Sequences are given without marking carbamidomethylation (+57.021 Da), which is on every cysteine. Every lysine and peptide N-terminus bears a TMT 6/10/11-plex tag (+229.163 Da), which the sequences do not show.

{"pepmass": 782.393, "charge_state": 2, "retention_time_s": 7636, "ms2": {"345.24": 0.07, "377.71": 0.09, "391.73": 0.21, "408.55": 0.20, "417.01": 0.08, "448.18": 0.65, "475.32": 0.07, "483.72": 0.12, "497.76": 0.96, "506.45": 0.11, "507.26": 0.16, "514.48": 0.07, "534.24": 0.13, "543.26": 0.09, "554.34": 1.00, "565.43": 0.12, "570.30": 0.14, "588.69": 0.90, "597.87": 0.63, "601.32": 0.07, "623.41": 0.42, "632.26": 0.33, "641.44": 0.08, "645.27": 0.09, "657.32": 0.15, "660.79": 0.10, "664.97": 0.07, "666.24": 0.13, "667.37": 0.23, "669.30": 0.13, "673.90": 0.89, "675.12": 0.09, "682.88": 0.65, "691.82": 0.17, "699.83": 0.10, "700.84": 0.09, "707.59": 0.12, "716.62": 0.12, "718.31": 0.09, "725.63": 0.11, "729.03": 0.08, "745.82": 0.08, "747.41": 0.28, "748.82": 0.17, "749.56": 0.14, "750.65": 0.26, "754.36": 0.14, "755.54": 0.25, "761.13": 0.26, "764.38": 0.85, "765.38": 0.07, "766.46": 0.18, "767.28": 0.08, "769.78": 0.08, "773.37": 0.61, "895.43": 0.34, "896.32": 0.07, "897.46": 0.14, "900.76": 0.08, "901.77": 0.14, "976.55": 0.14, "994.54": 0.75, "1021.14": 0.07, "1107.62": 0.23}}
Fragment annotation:
mz,ion
345.24,b1
448.18,b6++
497.76,b7++
554.34,b8++
570.30,y5 or b3-H2O
597.87,b9++
601.32,y11-H2O++
641.44,b10++
645.27,b4
669.30,y6
754.36,a5
764.38,b5-H2O
773.37,parent-H2O++
895.43,b6
896.32,b6 13C
976.55,y9
994.54,b7
1107.62,b8
Sequence: DQDGHLVLSSTY 99%
PTMs: only the fixed ones
Share of listed intensity explained: 45%
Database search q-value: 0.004
Source protein: Endoglin (Eng, A0ABK0LGP3)
Protein's organism: Rattus norvegicus
Peptide ends: one end was not made by the enzyme
Stretches of unproven order: Q2-D3, H5-L6, T11-Y12

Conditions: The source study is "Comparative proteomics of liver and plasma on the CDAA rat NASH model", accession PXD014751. The sample analysed here came from Rattus norvegicus. Sample conditions: strain: Han Wistar (RjHan:WI); time: 12 weeks on diet; diet: CDAA and CSAA animals mixed in one TMT plex. The enzyme used for digestion was trypsin. Mass spectrometer: Orbitrap Fusion Lumos. Fragmentation method: CID. MS2 resolution: low (0.5 m/z tolerance).